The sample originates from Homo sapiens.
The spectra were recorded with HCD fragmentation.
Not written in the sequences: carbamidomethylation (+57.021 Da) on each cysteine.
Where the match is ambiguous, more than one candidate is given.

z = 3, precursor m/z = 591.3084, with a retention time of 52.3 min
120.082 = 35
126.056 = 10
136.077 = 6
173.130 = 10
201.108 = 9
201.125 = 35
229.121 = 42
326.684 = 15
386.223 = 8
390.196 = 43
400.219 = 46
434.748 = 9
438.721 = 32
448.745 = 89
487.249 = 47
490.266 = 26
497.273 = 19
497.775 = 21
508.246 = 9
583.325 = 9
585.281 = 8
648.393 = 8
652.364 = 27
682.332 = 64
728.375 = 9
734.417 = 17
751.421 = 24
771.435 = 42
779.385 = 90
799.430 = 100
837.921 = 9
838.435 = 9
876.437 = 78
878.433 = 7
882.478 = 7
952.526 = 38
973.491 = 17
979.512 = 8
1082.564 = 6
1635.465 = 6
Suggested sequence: PPRPGFFPPPPHSEGR (0.90)
Elemental formula: C83H118N24O20
Monoisotopic mass: 1770.8954 Da
Precursor mass error: +4.5 ppm
Share of listed intensity explained: 70%
Cleavages seen: 6 of 15
Protein: Melanoma inhibitory activity protein 2 (MIA2, Q96PC5)
Neutral mass: 1770.903 Da
Annotation:
| m/z | ion |
|---|---|
| 585.281 | y5 |
| 682.332 | y6 |
| 779.385 | y7 |
| 390.196 | y7²⁺ |
| 876.437 | y8 |
| 438.721 | y8²⁺ |
| 973.491 | y9 |
| 487.249 | y9²⁺ |
| 652.364 | b6 |
| 326.684 | b6²⁺ |
| 799.430 | b7 |
| 400.219 | b7²⁺ |
| 448.745 | b8²⁺ |
| 497.273 | b9²⁺ |
| 771.435 | a7 |
| 120.082 | Imm-F |
| 497.775 | b9²⁺+i |